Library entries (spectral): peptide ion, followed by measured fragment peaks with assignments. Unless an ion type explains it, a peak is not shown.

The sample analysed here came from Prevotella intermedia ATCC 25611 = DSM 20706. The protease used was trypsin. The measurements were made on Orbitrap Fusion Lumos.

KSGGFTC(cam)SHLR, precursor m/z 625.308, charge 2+
1121.513/100 = y10, 1034.481/53 = y9
616.799/28 = p-17^2, 773.371/24 = y6
616.302/17 = p-18^2, 175.118/16 = y1
561.260/14 = y10^2, 672.324/14 = y5
517.745/12 = y9^2, 977.460/11 = y8
920.437/11 = y7, 1103.500/8 = y10-18
512.293/7 = y4, 101.107/6 = a1
425.261/6 = y3, 216.134/5 = b2
477.245/5 = b5, 288.203/5 = y2
1075.492/4 = b10, 449.251/4 = a5
198.123/4 = b2-18, 199.107/3 = b2-17
120.080/2 = imm. F, 110.071/2 = imm. H
738.326/2 = b7
Chance of being right: 99%

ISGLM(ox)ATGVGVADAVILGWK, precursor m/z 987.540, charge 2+
1128.640/100 = y11, 503.297/59 = y4
258.145/57 = b3, 390.214/45 = y3
1284.731/44 = y13, 1456.812/39 = y15
1385.775/37 = y14, 972.550/36 = y9
616.380/30 = y5, 786.484/29 = y7
240.134/27 = b3-18, 405.180/26 = internal SGLM(ox)
343.234/26 = a4, 371.229/18 = b4
901.517/18 = y8, 333.192/17 = y2
715.452/17 = y6, 1227.708/17 = y12
318.148/15 = internal GLM(ox), 219.080/15 = internal M(ox)A
626.351/14 = b7-64, 147.112/14 = y1
357.176/13 = internal VADA, 454.267/12 = b5-64
1539.845/12 = y16-64, 201.124/12 = b2
525.304/11 = b6-64, 230.149/10 = a3
683.373/10 = b8-64, 129.102/10 = y1-18
1071.611/10 = y10, 690.348/10 = b7
159.092/9 = imm. W, 332.163/9 = internal LM(ox)A
589.301/8 = b6
Chance of being right: 99%

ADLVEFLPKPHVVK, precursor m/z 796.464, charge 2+
804.508/100 = y7, 300.155/79 = b3
579.361/71 = y5, 1193.703/67 = y10
1064.659/35 = y9, 399.223/26 = b4
917.596/26 = y8, 559.334/24 = internal PKPHV
658.402/23 = internal PKPHVV, 246.181/19 = y2
433.253/13 = internal PHVV, 147.113/12 = y1
597.359/12 = y10^2, 235.118/12 = internal PH
528.263/11 = b5, 334.188/10 = internal PHV
376.184/10 = internal VEF, 129.102/9 = y1-18
Chance of being right: 99%

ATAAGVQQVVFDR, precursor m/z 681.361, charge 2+
891.469/100 = y7, 226.119/99 = b3-18
1047.558/87 = y9, 536.283/51 = y4
763.410/48 = y6, 437.215/42 = y3
155.081/42 = b2-18, 175.119/40 = y1
635.352/36 = y5, 1118.596/31 = y10
244.129/30 = b3, 173.092/25 = b2
990.537/23 = y8, 874.446/22 = y7-17
1189.632/19 = y11, 145.097/17 = a2
453.246/17 = b6-18, 354.178/16 = b5-18
372.188/16 = b5, 290.146/15 = y2
200.103/13 = internal AAG, 315.167/13 = b4
382.209/13 = y6^2, 228.134/11 = internal VQ
299.172/10 = internal AAGV, 287.172/10 = a4
356.193/10 = internal VQQ, 443.262/9 = a6
301.151/9 = internal TAAG, 129.102/9 = internal GV-28
471.257/8 = b6, 873.458/8 = y7-18
746.388/7 = y6-17, 257.125/7 = internal QQ
143.081/5 = internal AA, 1030.533/5 = y9-17
344.193/5 = a5, 285.156/4 = internal GVQ
157.097/4 = internal GV, 446.238/4 = y7^2
297.156/4 = b4-18, 420.188/4 = y3-17
745.400/4 = y6-18, 455.260/3 = internal VQQV
Chance of being right: 99%

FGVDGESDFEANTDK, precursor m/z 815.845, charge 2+
1327.529/100 = y12, 129.102/91 = y1-18
1026.434/67 = y9, 205.097/61 = b2
548.267/54 = y5, 120.080/52 = imm. F
824.379/42 = y7, 1212.493/41 = y11
147.112/37 = y1, 188.103/29 = internal NT-28
677.311/26 = y6, 419.192/23 = b4
477.229/20 = y4, 939.406/20 = y8
363.189/20 = y3, 216.098/19 = internal NT
659.292/17 = y6-18, 130.086/13 = y1-17
Chance of being right: 99%